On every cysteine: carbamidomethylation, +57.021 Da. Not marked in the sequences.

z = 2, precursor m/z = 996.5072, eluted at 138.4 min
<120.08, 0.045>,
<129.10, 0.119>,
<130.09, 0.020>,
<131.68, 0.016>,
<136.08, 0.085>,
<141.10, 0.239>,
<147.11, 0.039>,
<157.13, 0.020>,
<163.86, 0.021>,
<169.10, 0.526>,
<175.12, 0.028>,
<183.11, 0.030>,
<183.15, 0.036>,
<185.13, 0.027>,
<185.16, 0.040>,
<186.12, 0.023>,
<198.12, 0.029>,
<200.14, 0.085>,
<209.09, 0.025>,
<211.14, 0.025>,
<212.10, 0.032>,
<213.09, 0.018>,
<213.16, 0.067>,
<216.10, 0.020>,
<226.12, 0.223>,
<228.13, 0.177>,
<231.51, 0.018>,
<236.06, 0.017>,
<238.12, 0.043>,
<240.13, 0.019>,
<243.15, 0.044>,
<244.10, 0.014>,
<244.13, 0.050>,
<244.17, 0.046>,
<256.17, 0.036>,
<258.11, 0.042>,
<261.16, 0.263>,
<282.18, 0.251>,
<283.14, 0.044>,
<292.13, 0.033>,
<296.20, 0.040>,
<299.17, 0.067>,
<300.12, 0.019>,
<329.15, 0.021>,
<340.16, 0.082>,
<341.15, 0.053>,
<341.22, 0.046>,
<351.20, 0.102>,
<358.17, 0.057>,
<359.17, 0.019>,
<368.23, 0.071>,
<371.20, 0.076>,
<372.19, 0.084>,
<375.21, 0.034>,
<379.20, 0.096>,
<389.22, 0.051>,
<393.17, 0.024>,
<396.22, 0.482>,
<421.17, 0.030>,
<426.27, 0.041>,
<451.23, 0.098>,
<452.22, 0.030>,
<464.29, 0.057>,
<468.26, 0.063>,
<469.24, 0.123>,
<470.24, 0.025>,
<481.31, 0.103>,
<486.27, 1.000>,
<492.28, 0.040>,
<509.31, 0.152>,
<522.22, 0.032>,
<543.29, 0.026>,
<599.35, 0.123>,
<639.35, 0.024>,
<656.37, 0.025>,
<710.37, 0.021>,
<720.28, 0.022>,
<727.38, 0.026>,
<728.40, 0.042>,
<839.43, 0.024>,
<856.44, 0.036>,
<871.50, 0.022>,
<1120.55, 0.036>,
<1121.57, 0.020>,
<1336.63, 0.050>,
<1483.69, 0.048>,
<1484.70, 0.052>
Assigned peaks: 147.11: y1 +K; 261.16: y2 +N; 389.22: y3 +Q; 486.27: y4 +P; 599.35: y5 +L; 728.40: y6 +E; 856.44: y7 +Q; 1120.55: y9 +TY; 1336.63: y11 +SE; 1483.69: y12 +F; 169.10: b2 +PA; 282.18: b3 +L; 396.22: b4 +N; 509.31: b5 +I; 656.37: b6 +F; 129.10: y1-H2O; 130.09: y1-NH3; 243.15: y2-H2O; 244.13: y2-NH3; 372.19: y3-NH3; 468.26: y4-H2O; 469.24: y4-NH3; 839.43: y7-NH3; 379.20: b4-NH3; 492.28: b5-NH3; 639.35: b6-NH3; 141.10: a2; 368.23: a4; 481.31: a5; 157.13: AL-CO internal; 183.15: LP-CO internal; 185.13: AL internal; 198.12: PQ-CO internal; 200.14: LN-CO internal; 211.14: LP internal; 226.12: PQ internal; 228.13: LN internal; 258.11: QE internal; 292.13: YQ internal; 299.17: ALN internal; 340.16: PQN internal; 341.22: LNI internal; 375.21: NIF internal; 393.17: TYQ internal; 421.17: YQE internal; 522.22: ETYQ internal; 120.08: immonium F; 136.08: immonium Y; 1484.70: y12 iso1
Putative IDs:
- PALNIFSETYQELPQNK [0.99]
Mods: none | Chemical formula: C90H138N22O29 | Backbone bonds with an ion: 13 of 16 | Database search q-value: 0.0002 | Source protein: Glucose-6-phosphate 1-dehydrogenase (zwf, B4EVU4) | Organism: Proteus mirabilis | Precursor neutral mass: 1991.000 Da | Order not shown by the fragments: P1-A2, S7-E8, T9-Y10

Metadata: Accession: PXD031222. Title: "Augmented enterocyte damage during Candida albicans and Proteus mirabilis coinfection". The study's record names Candida albicans and Proteus mirabilis HI4320. Sample details: strain: HI4320; medium: KBM cell culture medium; treatment: none (unconditioned medium); time: 5 h. Proteins were proteolysed with trypsin. The instrument was Q Exactive HF.